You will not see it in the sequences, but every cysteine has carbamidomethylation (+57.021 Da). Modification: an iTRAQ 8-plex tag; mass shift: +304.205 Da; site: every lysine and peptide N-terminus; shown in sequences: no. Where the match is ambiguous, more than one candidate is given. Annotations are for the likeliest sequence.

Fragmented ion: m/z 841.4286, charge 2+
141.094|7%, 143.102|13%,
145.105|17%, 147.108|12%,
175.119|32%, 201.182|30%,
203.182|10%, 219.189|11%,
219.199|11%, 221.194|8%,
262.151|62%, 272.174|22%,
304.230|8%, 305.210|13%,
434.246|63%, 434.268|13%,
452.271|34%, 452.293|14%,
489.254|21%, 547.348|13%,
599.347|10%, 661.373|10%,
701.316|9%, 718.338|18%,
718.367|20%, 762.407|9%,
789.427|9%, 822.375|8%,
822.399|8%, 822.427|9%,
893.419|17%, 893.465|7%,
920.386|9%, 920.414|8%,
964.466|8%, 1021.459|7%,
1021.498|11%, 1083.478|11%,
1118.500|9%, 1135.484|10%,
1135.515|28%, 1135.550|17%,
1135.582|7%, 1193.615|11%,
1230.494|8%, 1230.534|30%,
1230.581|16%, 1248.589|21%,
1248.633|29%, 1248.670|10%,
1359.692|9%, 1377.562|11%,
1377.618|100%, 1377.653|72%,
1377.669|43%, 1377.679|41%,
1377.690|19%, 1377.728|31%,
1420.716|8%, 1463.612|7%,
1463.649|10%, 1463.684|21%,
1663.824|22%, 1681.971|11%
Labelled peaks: 175.119 (y1+ +R), 489.254 (y3+ +WQ), 822.399 (y6+ +GFE), 893.419 (y7+ +A), 1021.498 (y8+ +Q), 1135.515 (y9+ +N), 1248.633 (y10+ +I), 547.348 (b2+ +EI), 661.373 (b3+ +N), 789.427 (b4+ +Q), 1193.615 (b8+), 1118.500 (y9-NH3+), 1230.581 (y10-H2O+), 305.210 (tag ion)
Peptide call: EINQAGFEWQR
Conf.: 99%
Theoretical neutral mass: 1680.8527 Da | Bond coverage: 7 of 10 | Species: Felis catus | Observed mass: 1680.843 Da | Order not shown by the fragments: G6-E8, W9-Q10

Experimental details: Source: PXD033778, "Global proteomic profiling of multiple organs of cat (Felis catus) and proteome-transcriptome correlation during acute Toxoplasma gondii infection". The sample was taken from Felis catus. The sample: time: 7 days post-infection. Digested with trypsin. Spectra from TripleTOF 5600.